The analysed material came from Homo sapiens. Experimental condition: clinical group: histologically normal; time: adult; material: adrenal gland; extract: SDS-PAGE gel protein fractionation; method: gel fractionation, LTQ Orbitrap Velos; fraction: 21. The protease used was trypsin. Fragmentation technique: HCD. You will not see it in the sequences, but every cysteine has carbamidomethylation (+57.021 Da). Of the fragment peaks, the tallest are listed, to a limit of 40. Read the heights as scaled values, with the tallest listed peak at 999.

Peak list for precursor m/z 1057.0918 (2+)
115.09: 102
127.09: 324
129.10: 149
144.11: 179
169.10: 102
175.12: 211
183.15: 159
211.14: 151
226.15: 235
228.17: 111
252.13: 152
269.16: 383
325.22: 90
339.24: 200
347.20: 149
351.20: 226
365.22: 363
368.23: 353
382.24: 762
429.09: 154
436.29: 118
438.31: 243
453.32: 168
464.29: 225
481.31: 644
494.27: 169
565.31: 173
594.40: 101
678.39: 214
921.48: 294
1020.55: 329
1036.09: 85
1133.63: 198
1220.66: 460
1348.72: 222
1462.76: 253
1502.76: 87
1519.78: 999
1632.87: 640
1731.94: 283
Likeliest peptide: (carb)-LPKVIGNQSLVNELAFTAR [95%]
Mods: carbamylation on the N-terminus
Formula: C94H157N27O28
Source protein: Delta(3,5)-Delta(2,4)-dienoyl-CoA isomerase, mitochondrial (ECH1, Q13011)
Protein positions: 212-230
Assignments: y14 (1519.78); b3 (382.24); b4 (481.31); y15 (1632.87); y11 (1220.66); b3-NH3 (365.22); y9 (1020.55); y8 (921.48); y16 (1731.94); y13 (1462.76); int. PKVI (438.31); a2 (226.15); b4-NH3 (464.29); y12 (1348.72); y6 (678.39); y1 (175.12); y10 (1133.63); y5 (565.31); y4 (494.27); a4 (453.32); a1 (129.10); y3 (347.20); int. KV (228.17); b5 (594.40); int. PKV (325.22); y14-NH3 (1502.76)